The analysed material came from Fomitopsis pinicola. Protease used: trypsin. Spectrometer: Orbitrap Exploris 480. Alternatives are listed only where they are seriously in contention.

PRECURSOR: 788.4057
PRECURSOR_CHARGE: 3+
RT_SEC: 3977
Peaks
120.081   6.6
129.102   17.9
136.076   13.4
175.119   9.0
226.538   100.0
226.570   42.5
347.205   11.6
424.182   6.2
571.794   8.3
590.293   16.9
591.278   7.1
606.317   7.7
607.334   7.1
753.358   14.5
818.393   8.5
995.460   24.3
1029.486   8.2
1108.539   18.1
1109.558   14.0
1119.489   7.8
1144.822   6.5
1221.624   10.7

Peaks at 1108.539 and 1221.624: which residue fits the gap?
The gap is 113.085, which matches leucine or isoleucine (L/I), residue mass 113.084.

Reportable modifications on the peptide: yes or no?
No reportable modification.

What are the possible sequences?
{"SLKNYPDPNLIINQYGADATR": "99%"}

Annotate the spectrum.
[(995.460, "y9"), (1108.539, "y10"), (590.293, "y6"), (753.358, "y7"), (136.076, "Imm-Y"), (347.205, "y3"), (1221.624, "y11"), (175.119, "y1"), (818.393, "b7"), (571.794, "b10^2"), (1029.486, "b9"), (606.317, "b5"), (424.182, "int. PDPN")]

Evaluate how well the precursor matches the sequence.
The calculated value is m/z 788.4045, and the resulting error is +1.5 ppm.

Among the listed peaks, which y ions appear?
y1, y3, y6, y7, y9, y10 and y11.

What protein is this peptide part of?
Isoleucine--tRNA ligase, cytoplasmic (FOMPIDRAFT_38640, S8DYD4, Fomitopsis schrenkii), residues 610 to 630.

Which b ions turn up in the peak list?
b5, b7, b9 and b10.